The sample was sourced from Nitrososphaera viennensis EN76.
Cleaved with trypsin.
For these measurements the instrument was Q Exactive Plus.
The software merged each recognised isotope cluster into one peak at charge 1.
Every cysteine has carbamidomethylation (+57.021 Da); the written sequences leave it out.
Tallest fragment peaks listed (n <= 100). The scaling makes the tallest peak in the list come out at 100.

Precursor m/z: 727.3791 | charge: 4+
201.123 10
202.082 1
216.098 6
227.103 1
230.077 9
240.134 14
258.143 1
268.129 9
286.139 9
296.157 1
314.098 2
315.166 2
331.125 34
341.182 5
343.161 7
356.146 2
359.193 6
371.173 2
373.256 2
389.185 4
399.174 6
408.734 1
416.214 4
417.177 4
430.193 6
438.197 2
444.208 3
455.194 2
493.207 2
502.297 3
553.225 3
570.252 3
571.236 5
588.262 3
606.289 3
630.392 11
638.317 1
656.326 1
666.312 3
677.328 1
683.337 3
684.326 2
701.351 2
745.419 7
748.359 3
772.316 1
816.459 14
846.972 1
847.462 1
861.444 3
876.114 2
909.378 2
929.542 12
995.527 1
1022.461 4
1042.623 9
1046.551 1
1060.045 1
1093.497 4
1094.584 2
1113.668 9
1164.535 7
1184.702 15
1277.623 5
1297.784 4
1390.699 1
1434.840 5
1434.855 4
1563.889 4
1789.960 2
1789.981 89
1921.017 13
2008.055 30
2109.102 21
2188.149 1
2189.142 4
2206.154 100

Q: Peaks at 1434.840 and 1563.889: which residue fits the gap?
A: Gap: 129.049 | Match: glutamate (E) | Residue mass: 129.043

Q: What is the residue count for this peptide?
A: 27 amino acid residues.

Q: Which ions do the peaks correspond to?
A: 373.256 is y3 +VVR | 502.297 is y4 +E | 630.392 is y5 +K | 745.419 is y6 +D | 816.459 is y7 +A | 408.734 is y7²⁺ | 929.542 is y8 +L | 1042.623 is y9 +L | 1113.668 is y10 +A | 1184.702 is y11 +A | 1297.784 is y12 +L | 1434.840 is y13 +H | 1563.889 is y14 +E | 846.972 is y15²⁺ +E | 1789.981 is y16 +P | 1921.017 is y17 +M | 2008.055 is y18 +S | 2109.102 is y19 +T | 2206.154 is y20 +P | 258.143 is b3 +GTV | 359.193 is b4 +T | 588.262 is b6 +ND | 701.351 is b7 +I | 995.527 is y18-H2O²⁺ | 1046.551 is y19-NH3²⁺ | 2188.149 is y20-H2O | 2189.142 is y20-NH3 | 1094.584 is y20-H2O²⁺ | 240.134 is b3-H2O | 341.182 is b4-H2O | 570.252 is b6-H2O | 571.236 is b6-NH3 | 683.337 is b7-H2O | 684.326 is b7-NH3 | 201.123 is TV internal | 202.082 is ND-CO internal | 216.098 is TN internal | 227.103 is PE internal | 230.077 is ND internal | 268.129 is PTS-H2O internal | 286.139 is PTS internal | 315.166 is VTN internal | 331.125 is TND internal | 343.161 is NDI internal | 356.146 is PEE internal | 416.214 is TVTN internal | 417.177 is PTSM internal | 430.193 is VTND internal | 444.208 is TNDI internal | 493.207 is PEEH internal | 606.289 is PEEHL internal | 677.328 is PEEHLA internal

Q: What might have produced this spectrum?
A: GTVTNDIPTSMPEEHLAALLADKEVVR
Certainty: very high
Runners-up: none found